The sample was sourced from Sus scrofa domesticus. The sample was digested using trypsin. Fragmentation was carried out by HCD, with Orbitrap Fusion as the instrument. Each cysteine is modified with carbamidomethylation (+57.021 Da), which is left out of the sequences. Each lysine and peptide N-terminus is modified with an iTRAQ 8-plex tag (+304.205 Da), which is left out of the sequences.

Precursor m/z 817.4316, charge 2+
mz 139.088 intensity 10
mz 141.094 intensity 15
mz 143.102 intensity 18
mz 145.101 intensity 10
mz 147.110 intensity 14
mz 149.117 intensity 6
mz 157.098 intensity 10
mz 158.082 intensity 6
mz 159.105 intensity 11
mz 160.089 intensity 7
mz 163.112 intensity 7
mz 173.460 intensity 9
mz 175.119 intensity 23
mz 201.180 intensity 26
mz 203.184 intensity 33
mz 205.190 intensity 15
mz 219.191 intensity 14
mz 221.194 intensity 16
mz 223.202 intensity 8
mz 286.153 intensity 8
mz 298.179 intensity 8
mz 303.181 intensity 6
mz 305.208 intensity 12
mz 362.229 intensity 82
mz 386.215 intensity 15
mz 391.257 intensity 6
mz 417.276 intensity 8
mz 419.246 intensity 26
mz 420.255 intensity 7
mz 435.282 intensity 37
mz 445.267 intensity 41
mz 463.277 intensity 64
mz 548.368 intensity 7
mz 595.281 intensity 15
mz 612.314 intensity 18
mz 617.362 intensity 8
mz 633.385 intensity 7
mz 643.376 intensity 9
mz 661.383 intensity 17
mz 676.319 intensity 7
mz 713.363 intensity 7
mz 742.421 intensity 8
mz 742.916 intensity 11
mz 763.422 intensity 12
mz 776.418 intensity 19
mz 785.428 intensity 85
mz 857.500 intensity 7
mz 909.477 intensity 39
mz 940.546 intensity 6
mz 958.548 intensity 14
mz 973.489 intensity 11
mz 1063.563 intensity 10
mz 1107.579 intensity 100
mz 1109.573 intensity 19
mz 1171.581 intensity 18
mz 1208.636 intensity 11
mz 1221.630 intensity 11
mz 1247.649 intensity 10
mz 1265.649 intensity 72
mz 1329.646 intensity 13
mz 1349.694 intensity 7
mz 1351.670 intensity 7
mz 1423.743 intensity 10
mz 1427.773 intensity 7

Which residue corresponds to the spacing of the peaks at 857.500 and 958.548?
The difference is 101.048, which corresponds to threonine (T), residue mass 101.048.

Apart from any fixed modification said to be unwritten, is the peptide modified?
The answer is yes: oxidation on M10.

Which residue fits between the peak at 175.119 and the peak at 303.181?
For a gap of 128.062, the match is glutamine (Q), with residue mass 128.059.

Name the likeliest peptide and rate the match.
GTPTPVTPEM[Oxidation]QR
Estimated confidence: 99%

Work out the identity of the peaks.
175.119 is y1, 303.181 is y2, 676.319 is y5, 973.489 is y8, 1171.581 is y10, 362.229 is b1, 463.277 is b2, 661.383 is b4, 857.500 is b6, 958.548 is b7, 286.153 is y2-17, 386.215 is y3-64, 612.314 is y5-64, 713.363 is y6-64, 909.477 is y8-64, 1107.579 is y10-64, 1208.636 is y11-64, 445.267 is b2-18, 643.376 is b4-18, 940.546 is b7-18, 435.282 is a2, 633.385 is a4, 785.428 is parent-64^2, 298.179 is TPV internal

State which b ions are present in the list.
b1, b2, b4, b6 and b7.

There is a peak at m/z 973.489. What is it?
The signal at m/z 973.489 is annotated y8: the last 8 residues (PVTPEMQR), charge 1+.